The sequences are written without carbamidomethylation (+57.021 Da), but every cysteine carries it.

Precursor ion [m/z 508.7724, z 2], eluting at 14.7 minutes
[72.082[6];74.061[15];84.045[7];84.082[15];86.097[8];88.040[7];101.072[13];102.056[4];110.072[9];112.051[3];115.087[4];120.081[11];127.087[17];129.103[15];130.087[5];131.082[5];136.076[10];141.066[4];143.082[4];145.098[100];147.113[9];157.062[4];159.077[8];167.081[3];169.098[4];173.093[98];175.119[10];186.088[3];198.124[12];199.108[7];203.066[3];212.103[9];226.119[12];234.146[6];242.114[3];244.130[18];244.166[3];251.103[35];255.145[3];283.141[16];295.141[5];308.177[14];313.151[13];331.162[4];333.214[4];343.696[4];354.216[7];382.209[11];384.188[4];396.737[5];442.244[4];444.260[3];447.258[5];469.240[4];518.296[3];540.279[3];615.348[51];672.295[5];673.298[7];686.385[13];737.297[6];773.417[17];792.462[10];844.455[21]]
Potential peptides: {"TAASAPANVSK": "99%"}
Molecular formula: C42H73N13O16
Calculated mass: 1015.5298 Da
Mass error: +0.4 ppm
Cleavages seen: 9 of 10
Protein: RalBP1-associated Eps domain-containing protein 1 (REPS1, Q96D71)
Residues: 681-691
Order not fixed by the main ion series: T1-A2
Identified fragments:
- 72.082: immonium V
- 74.061: a1
- 84.082: immonium K-NH3
- 115.087: internal AA-CO
- 129.103: y1-H2O
- 130.087: y1-NH3
- 131.082: internal AS-CO
- 141.066: internal AS-H2O
- 143.082: internal AA
- 145.098: a2
- 147.113: y1
- 159.077: internal AS
- 169.098: internal AP
- 173.093: b2
- 186.088: internal AN
- 226.119: b3-H2O
- 234.146: y2
- 244.130: b3
- 283.141: internal PAN
- 308.177: y6^2+
- 313.151: b4-H2O
- 331.162: b4
- 333.214: y3
- 343.696: y7^2+
- 382.209: internal PANV
- 384.188: b5-H2O
- 447.258: y4
- 469.240: internal PANVS
- 518.296: y5
- 615.348: y6
- 686.385: y7
- 773.417: y8
- 844.455: y9

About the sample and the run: The sample was sourced from Homo sapiens. The peptides come from proteins digested with trypsin. Spectra were acquired by HCD fragmentation.